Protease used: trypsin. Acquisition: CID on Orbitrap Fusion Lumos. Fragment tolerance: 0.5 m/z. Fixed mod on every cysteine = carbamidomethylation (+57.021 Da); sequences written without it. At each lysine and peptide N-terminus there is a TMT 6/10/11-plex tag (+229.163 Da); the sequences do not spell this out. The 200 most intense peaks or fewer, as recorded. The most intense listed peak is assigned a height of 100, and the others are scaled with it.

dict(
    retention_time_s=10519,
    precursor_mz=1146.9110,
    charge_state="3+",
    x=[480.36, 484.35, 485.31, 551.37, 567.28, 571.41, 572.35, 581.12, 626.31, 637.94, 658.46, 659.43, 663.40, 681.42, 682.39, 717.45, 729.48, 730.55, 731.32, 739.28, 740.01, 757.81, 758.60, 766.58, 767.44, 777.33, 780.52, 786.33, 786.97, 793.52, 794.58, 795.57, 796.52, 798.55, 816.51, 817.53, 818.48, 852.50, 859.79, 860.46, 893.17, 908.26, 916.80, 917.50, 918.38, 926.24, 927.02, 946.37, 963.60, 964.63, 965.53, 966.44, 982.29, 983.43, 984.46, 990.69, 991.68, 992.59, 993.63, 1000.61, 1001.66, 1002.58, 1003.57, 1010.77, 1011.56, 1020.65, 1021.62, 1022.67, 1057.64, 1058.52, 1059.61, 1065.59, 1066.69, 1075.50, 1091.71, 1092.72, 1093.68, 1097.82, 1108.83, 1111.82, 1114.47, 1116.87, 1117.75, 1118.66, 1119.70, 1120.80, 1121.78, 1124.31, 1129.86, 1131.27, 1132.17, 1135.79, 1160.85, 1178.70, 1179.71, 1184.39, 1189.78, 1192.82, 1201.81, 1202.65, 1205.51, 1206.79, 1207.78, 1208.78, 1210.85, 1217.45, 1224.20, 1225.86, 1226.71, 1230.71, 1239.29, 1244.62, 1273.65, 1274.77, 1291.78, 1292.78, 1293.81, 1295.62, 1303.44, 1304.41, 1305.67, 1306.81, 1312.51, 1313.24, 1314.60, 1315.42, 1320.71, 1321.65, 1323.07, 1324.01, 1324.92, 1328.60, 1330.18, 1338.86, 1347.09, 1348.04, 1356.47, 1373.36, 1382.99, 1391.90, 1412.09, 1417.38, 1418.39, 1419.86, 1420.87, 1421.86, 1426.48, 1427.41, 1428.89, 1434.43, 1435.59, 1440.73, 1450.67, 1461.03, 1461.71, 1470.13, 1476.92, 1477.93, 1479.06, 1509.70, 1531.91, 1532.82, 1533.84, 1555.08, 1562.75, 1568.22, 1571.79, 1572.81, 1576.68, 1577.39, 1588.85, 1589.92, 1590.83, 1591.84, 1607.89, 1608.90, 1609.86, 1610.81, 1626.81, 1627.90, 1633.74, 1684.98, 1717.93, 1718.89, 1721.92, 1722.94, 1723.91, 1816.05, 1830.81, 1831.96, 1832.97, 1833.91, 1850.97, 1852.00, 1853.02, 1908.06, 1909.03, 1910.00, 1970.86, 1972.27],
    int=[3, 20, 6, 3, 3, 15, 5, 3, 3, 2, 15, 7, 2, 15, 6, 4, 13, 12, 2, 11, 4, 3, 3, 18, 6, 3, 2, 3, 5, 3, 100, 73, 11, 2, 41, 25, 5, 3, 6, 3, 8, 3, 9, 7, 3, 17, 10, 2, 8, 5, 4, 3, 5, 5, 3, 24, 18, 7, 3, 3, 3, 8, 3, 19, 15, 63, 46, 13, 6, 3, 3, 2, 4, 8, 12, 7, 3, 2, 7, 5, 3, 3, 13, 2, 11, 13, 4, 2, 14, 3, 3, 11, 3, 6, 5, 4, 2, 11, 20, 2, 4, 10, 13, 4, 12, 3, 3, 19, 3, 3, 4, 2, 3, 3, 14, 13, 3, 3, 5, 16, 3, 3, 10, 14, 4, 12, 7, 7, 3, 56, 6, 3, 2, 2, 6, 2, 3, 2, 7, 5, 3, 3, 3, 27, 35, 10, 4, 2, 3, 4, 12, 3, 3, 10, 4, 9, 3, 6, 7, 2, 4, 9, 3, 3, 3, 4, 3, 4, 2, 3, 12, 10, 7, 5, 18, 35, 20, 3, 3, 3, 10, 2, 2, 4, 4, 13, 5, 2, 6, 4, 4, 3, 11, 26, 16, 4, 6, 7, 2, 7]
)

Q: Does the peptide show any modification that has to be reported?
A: No reportable modification.

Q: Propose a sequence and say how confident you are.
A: SYSNIPVTSLQGMNEGPNNSVGFSASSPVLR
Chance of being right: 99%

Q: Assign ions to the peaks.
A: 480.36 -> b2; 484.35 -> y4; 485.31 -> y4 isotope; 567.28 -> b3; 571.41 -> y5; 572.35 -> y5 isotope; 658.46 -> y6; 659.43 -> y6 isotope; 663.40 -> b4-H2O; 681.42 -> b4; 682.39 -> b4 isotope; 729.48 -> y7; 766.58 -> y15++; 794.58 -> b5; 798.55 -> y8-H2O; 816.51 -> y8; 817.53 -> y8 isotope; 916.80 -> y18++; 926.24 -> b15++; 963.60 -> y9; 964.63 -> y9 isotope; 990.69 -> b7; 991.68 -> b7 isotope; 1002.58 -> y10-H2O; 1010.77 -> y20++; 1020.65 -> y10; 1021.62 -> y10 isotope; 1091.71 -> b8; 1092.72 -> b8 isotope; 1119.70 -> y11; 1178.70 -> b9; 1179.71 -> b9 isotope; 1206.79 -> y12; 1291.78 -> b10; 1292.78 -> b10 isotope; 1312.51 -> b23++; 1320.71 -> y13; 1321.65 -> y13 isotope; 1419.86 -> b11; 1476.92 -> b12; 1531.91 -> y15; 1588.85 -> y16; 1607.89 -> b13; 1717.93 -> y17; 1721.92 -> b14; 1850.97 -> b15; 1908.06 -> b16

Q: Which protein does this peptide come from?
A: Nuclear receptor coactivator 1 (NCOA1, Q15788), residues 532 to 562.

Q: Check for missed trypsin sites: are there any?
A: No missed cleavages.

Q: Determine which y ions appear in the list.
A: y4, y5, y6, y7, y8, y9, y10, y11, y12, y13, y15, y16, y17, y18 and y20.